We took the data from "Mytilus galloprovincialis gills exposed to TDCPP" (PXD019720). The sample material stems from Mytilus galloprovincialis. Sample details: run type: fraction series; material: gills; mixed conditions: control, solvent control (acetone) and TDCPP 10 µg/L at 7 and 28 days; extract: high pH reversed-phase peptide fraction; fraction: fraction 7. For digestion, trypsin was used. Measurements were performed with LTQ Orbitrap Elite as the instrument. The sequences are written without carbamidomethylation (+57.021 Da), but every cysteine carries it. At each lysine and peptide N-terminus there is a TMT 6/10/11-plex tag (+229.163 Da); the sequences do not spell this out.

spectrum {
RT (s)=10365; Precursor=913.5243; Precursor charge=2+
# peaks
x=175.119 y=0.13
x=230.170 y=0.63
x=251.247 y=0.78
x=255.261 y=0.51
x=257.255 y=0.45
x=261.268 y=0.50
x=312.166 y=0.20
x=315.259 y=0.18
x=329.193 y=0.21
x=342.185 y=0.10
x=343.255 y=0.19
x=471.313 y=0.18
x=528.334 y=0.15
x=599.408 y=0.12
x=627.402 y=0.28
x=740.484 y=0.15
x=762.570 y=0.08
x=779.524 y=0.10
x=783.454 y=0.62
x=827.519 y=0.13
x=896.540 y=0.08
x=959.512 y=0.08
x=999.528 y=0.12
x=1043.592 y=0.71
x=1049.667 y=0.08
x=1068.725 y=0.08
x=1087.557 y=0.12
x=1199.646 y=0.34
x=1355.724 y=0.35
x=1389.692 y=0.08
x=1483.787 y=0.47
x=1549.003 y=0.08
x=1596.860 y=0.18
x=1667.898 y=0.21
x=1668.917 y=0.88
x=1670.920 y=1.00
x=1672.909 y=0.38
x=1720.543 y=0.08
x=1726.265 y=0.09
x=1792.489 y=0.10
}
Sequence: LQGVLSSEPLMLPGR
Reliability: confident
Modified residues: only the fixed ones; Elemental formula: C78[13C]4H141N20[15N]O23S; Share of listed intensity explained: 48%; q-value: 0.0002; Organism: Mytilus galloprovincialis; Measured neutral mass: 1825.034 Da; Residues whose order the peaks leave open: S7-E8, P9-L12, P13-G14
What each peak is: y1 (175.119); cleaved tag (230.170); y3-NH3 (312.166); a1 (315.259); y3 (329.193); PLM internal (342.185); b1 (343.255); b2 (471.313); b3 (528.334); a4 (599.408); b4 (627.402); b5 (740.484); y7 (783.454); b6 (827.519); b7-H2O (896.540); y9 (999.528); b8 (1043.592); y11 (1199.646); y13 (1355.724); y14 (1483.787)